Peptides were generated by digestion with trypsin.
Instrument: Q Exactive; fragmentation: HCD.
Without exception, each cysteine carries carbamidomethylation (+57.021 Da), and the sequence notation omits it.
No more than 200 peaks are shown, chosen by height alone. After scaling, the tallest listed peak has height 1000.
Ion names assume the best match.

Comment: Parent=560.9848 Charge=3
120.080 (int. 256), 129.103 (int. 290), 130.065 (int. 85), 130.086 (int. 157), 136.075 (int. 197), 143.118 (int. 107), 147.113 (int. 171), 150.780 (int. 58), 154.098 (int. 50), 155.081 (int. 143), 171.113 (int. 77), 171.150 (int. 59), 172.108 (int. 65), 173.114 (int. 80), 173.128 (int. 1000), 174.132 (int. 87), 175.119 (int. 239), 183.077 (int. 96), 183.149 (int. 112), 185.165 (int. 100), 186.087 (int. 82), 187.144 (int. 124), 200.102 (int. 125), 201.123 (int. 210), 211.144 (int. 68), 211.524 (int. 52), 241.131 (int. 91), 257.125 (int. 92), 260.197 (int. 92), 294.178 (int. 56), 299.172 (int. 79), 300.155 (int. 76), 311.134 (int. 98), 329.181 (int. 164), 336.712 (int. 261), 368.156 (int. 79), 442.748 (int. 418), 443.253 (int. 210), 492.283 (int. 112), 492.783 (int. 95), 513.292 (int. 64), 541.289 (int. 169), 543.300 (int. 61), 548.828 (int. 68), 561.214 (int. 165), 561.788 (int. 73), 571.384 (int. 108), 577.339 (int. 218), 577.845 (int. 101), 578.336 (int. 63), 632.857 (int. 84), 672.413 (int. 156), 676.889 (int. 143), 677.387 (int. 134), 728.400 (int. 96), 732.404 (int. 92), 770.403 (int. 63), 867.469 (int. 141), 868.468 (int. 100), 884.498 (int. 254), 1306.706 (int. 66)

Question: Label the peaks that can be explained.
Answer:
- 173.128: a2
- 442.748: y7^2
- 336.712: y5^2
- 884.498: y7
- 175.119: y1
- 577.339: y10^2
- 201.123: b2
- 443.253: y7^2 isotope
- 329.181: b3
- 672.413: y5
- 676.889: y12^2
- 867.469: y7-NH3
- 677.387: y12^2 isotope
- 200.102: int. QA
- 492.283: y8^2
- 143.118: int. GI-CO
- 577.845: y10^2 isotope
- 868.468: y7-NH3 isotope
- 492.783: y8^2 isotope
- 732.404: y13-NH3^2
- 257.125: int. AQG
- 174.132: a2 isotope
- 632.857: y11-NH3^2
- 186.087: int. QG
- 299.172: int. QGI
- 171.113: int. GI
- 548.828: y9^2
- 172.108: int. QA-CO

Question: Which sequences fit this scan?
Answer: SIQAQGIVPDIEVRR
Assignment confidence: 99%

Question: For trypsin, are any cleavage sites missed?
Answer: 1; cleavage was missed after R14.

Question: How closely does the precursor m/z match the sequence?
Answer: By calculation the m/z is 560.9846, which means an error of +0.4 ppm.

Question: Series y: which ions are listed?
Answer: y1, y5, y7, y8, y9, y10 and y12.